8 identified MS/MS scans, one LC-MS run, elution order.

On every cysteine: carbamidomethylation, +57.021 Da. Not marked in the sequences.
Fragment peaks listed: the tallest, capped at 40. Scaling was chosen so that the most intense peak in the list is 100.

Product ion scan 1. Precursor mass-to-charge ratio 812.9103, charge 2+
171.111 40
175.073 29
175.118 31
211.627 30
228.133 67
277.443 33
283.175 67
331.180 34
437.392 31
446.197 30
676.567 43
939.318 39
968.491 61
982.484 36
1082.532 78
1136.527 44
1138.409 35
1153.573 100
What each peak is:
- y11, 1153.573
- y10, 1082.532
- b3, 228.133
- y9, 968.491
- y11-NH3, 1136.527
- b2, 171.111
- y1, 175.118
Top candidate: LGGMLANNSSGPHTLR (prob. 90%)
Modified residues: none
Chemical formula: C67H113N23O22S
Explained intensity: 51%
Order not shown by the fragments: L1-G2, M4-L5, N8-L15

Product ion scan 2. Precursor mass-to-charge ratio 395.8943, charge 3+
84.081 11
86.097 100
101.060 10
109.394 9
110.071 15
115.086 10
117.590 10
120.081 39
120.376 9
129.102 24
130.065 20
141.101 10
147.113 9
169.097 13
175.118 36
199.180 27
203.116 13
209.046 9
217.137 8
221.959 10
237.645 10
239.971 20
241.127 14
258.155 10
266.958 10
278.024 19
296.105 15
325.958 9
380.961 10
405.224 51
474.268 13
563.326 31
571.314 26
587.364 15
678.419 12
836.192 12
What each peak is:
- immonium L/I, 86.097
- b3, 405.224
- immonium F, 120.081
- y1, 175.118
- y5, 571.314
- b2-NH3, 241.127
- b3^2, 203.116
- y4, 474.268
- internal PA, 169.097
- b2, 258.155
- internal PA-CO, 141.101
Top candidate: TRFPLPAIDR (prob. 99%)
Modified residues: none
Chemical formula: C54H88N16O14
Explained intensity: 48%
Order not shown by the fragments: T1-R2, P4-L5, A7-D9

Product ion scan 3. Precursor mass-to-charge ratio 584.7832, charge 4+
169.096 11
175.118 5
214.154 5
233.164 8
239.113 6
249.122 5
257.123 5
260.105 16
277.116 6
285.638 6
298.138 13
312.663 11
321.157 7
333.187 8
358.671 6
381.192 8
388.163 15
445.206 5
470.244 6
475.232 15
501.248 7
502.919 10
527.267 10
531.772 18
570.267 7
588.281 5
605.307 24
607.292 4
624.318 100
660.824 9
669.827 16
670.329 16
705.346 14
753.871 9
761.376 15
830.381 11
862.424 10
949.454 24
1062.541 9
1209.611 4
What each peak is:
- y6, 624.318
- y9, 949.454
- y11^2, 605.307
- y10^2, 531.772
- y12^2 13C, 670.329
- b2, 260.105
- y12^2, 669.827
- b3, 388.163
- y7, 761.376
- y9^2, 475.232
- y13^2, 705.346
- internal PAE, 298.138
- internal PA, 169.096
- y6^2, 312.663
- b9, 830.381
- y8, 862.424
- y14^3, 502.919
- y5, 527.267
- y10, 1062.541
- y14^2, 753.871
- y12-H2O^2, 660.824
- y3, 333.187
- y7^2, 381.192
- b5-H2O, 570.267
- b4, 501.248
- internal EF, 277.116
- y4, 470.244
- internal TH, 239.113
- y1, 175.118
- internal EF-CO, 249.122
- internal PAEF, 445.206
- b5, 588.281
- internal QQ, 257.123
- y11, 1209.611
- y6-NH3, 607.292
Top candidate: MQQLSAGGGPAEFLSTHPGHGTR (prob. 99%)
Modified residues: none
Chemical formula: C99H154N32O32S
Explained intensity: 94%
Order not shown by the fragments: M1-Q2, A6-G9, G21-T22

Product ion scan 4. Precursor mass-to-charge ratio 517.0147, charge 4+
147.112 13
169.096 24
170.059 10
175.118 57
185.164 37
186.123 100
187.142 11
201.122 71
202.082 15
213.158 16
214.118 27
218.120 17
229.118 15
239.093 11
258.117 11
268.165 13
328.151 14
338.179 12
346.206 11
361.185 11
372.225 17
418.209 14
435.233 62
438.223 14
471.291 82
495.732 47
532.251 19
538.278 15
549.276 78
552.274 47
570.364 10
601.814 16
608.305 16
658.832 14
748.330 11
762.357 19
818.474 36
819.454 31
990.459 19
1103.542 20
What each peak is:
- internal VN-CO, 186.123
- y4, 549.276
- a2, 201.122
- y3, 435.233
- y1, 175.118
- b10^2, 552.274
- b9^2, 495.732
- internal LV-CO, 185.164
- internal VN, 214.118
- b10, 1103.542
- y4-NH3, 532.251
- b9, 990.459
- y3^2, 218.120
- b11^2, 601.814
- internal LV, 213.158
- internal NS, 202.082
- b2, 229.118
- y3-NH3, 418.209
- b12^2, 658.832
- y2, 338.179
- b7, 748.330
Top candidate: DLSASHHIELVNSLNPYR (prob. 99%)
Modified residues: none
Chemical formula: C90H141N27O29
Explained intensity: 66%
Order not shown by the fragments: D1-L2, S3-H7, I8-E9, S13-L14

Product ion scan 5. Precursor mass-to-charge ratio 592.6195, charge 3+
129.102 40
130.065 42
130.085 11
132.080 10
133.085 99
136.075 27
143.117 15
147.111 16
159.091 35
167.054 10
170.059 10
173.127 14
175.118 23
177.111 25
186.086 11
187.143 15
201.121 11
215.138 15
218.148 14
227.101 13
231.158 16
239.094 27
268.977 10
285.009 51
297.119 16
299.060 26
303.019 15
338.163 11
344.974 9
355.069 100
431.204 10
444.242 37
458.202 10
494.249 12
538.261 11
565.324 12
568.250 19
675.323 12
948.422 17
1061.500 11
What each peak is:
- immonium W, 159.091
- y1, 175.118
- y7, 948.422
- b3-H2O, 297.119
- y5, 675.323
- y8, 1061.500
- y4, 538.261
- y5^2, 338.163
- y6^2, 431.204
Top candidate: EGQWTLLSWHESFR (prob. 90%)
Modified residues: none
Chemical formula: C82H114N22O23
Explained intensity: 16%
Order not shown by the fragments: E1-L6, E11-F13

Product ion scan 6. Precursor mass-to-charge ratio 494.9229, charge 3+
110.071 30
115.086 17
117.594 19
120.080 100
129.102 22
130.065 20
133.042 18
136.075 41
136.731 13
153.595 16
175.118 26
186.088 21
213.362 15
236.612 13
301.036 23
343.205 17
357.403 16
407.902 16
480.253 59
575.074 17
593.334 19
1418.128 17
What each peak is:
- immonium F, 120.080
- y4, 480.253
- immonium Y, 136.075
- y1, 175.118
- b2, 186.088
- y5, 593.334
Top candidate: ANVEFESLIAAYR (prob. 90%)
Modified residues: none
Chemical formula: C67H103N17O21
Explained intensity: 48%
Order not shown by the fragments: A1-N2, V3-L8, A10-Y12

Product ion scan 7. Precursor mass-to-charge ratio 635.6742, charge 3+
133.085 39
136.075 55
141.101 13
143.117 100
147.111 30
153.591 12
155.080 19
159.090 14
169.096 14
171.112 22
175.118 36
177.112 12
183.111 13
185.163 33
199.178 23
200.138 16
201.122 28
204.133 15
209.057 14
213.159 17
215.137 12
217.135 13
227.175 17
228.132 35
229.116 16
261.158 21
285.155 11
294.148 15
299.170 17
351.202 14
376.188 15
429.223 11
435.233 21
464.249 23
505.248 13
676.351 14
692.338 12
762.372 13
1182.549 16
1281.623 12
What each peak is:
- a2, 143.117
- b3, 228.132
- y1, 147.111
- b2, 171.112
- y9, 1182.549
- a3, 200.138
- internal DFI, 376.188
- y10, 1281.623
- y5, 692.338
- b4, 285.155
Top candidate: GIGGIIIVDFIDMEREK (prob. 90%)
Modified residues: none
Chemical formula: C85H141N21O26S
Explained intensity: 32%
Order not shown by the fragments: G1-I2, D9-D12, M13-E16

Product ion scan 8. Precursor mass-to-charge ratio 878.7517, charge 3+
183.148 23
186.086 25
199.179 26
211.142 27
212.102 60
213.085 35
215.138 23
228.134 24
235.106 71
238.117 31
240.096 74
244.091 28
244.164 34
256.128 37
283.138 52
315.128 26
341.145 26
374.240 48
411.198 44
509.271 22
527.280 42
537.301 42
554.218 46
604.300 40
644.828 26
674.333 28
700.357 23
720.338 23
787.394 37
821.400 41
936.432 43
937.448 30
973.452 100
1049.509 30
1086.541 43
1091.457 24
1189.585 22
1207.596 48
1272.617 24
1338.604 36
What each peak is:
- y8, 973.452
- a2, 235.106
- internal APN, 283.138
- y3, 374.240
- internal PNAQ, 411.198
- y9, 1086.541
- internal PGTSLA, 527.280
- y4, 537.301
- internal PGT, 256.128
- y6, 787.394
- internal PGT-H2O, 238.117
- y10, 1272.617
- y5, 700.357
Top candidate: DFPGTSLAPNAQYWLGESYYNLK (prob. 90%)
Modified residues: none
Chemical formula: C123H172N28O37
Explained intensity: 40%
Order not shown by the fragments: D1-Y13, G16-E17, N21-K23

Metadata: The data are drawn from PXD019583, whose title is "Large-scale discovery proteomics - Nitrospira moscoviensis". The sample derives from Nitrospira moscoviensis. Sample details: run type: fraction series; strain: M-1; genome: NZ_CP011801.1; material: cells; medium: NOB mineral salts medium with nitrite; setting: membrane bioreactor, steady state; extract: soluble protein fraction, high pH reversed-phase fractionated; fraction: high pH fraction 6. Proteins were proteolysed with trypsin. The mass spectrometer was Q Exactive.